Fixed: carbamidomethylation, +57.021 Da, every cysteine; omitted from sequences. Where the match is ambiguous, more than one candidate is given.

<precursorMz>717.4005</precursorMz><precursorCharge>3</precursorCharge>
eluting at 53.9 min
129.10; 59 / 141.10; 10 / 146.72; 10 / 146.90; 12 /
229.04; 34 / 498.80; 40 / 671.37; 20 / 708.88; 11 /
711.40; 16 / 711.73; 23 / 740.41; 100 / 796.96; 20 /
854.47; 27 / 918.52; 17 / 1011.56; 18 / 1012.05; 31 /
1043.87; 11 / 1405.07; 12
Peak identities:
498.80: y9++
740.41: y14++
796.96: y15++
854.47: y16++
918.52: y17++
1011.56: y19++
671.37: b6
711.40: p-H2O+++
711.73: p-NH3+++
Possible peptides: {"KGEKDIPGLTDTTVPRRLGP": "90%"}
Modified residues: none
Elemental formula: C93H160N28O30
Matched intensity: 59%
Bonds covered: 6 of 19
Stretches of unproven order: G2-E3, P7-D11, T12-P20

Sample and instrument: The sample was prepared from Homo sapiens. Experimental condition: material: frontal cortex; clinical group: Alzheimer's disease. Peptides were produced with Lys-N as the protease. Setup: Orbitrap Eclipse, HCD.